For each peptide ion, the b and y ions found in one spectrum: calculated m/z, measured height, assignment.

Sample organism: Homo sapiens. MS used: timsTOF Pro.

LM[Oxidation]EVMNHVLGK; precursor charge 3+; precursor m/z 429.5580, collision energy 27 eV
204.134  5952 = y2
261.127  8491 = b2
317.218  6509 = y3
416.287  7856 = y4
449.252  6826 = y8++
489.238  6270 = b4
513.774  9443 = y9++
542.270  10000 = b9++
553.346  8809 = y5
667.389  7383 = y6
798.429  8413 = y7
897.497  1825 = y8

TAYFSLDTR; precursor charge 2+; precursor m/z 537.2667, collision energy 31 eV
276.167  4519 = y2
336.155  5601 = b3
391.194  3855 = y3
483.224  6206 = b4
504.278  4758 = y4
591.310  10000 = y5
738.378  9458 = y6
901.441  3916 = y7
972.479  3613 = y8

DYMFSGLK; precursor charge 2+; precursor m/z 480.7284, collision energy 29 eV
260.197  6313 = y2
317.218  3333 = y3
404.250  4141 = y4
551.319  4849 = y5
557.206  10000 = b4
682.359  6968 = y6
845.423  3384 = y7

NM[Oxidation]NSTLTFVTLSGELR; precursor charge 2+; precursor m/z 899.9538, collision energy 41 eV
288.203  9146 = y2
376.129  7437 = b3
463.161  3076 = b4
474.267  8032 = y4
561.299  10000 = y5
674.383  4272 = y6
677.292  3845 = b6
775.431  4871 = y7
778.340  6924 = b7
874.499  9316 = y8
1021.568  4358 = y9
1024.477  5728 = b9
1122.615  5127 = y10
1125.525  1794 = b10

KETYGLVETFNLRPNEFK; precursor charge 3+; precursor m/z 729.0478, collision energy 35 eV
294.181  4199 = y2
359.193  5532 = b3
460.740  9399 = b8++
522.256  4468 = b4
633.336  6133 = y10++
634.320  7334 = y5
692.361  5469 = b6
697.857  5469 = y11++
747.391  4866 = y12++
790.421  4534 = y6
803.933  5864 = y13++
832.444  10000 = y14++
903.505  4600 = y7
964.499  5200 = y16++
1017.548  7266 = y8
1164.616  2600 = y9
1265.664  2866 = y10

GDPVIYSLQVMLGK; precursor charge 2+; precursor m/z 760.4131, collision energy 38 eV
204.134  6528 = y2
270.108  6328 = b3
317.218  10000 = y3
369.177  6191 = b4
448.259  6123 = y4
482.261  7822 = b5
547.327  5308 = y5
645.324  6123 = b6
675.386  4353 = y6
732.356  5986 = b7
788.470  2313 = y7
875.502  3809 = y8
973.499  612 = b9
1038.565  4897 = y9
1151.649  4353 = y10
1203.608  4082 = b11